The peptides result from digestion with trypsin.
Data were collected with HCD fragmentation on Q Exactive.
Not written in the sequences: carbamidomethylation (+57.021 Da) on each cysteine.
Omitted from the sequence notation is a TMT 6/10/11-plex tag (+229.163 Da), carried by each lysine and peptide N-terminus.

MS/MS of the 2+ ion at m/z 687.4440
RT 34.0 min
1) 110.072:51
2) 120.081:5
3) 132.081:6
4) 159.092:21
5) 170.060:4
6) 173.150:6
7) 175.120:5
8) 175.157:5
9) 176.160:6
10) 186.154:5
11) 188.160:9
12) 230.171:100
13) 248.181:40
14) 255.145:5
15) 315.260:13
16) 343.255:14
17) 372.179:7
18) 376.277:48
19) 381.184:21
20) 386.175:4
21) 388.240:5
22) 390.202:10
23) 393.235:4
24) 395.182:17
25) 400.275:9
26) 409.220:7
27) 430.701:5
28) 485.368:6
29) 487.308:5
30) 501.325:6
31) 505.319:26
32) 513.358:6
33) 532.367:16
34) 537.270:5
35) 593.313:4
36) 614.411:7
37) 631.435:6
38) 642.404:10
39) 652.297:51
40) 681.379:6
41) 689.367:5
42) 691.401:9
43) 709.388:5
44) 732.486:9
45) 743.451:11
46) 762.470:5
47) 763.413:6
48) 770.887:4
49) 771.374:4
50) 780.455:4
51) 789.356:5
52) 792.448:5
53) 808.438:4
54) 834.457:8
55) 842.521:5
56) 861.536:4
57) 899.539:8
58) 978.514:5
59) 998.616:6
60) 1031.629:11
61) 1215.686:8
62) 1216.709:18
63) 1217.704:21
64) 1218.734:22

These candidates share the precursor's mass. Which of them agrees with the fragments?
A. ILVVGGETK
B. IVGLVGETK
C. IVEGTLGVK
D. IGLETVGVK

Final answer: D, IGLETVGVK. The b and y ion matches total 4 for A, 5 for B, 7 for C and 14 for D.

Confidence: near certain
Ion assignments: 230.171 is cleaved tag, 315.260 is a1, 343.255 is b1, 376.277 is y1, 400.275 is b2, 485.368 is a3, 513.358 is b3, 532.367 is y3, 614.411 is y4-NH3, 631.435 is y4, 642.404 is b4, 732.486 is y5, 743.451 is b5, 842.521 is b6, 861.536 is y6, 899.539 is b7, 998.616 is b8, 1031.629 is y8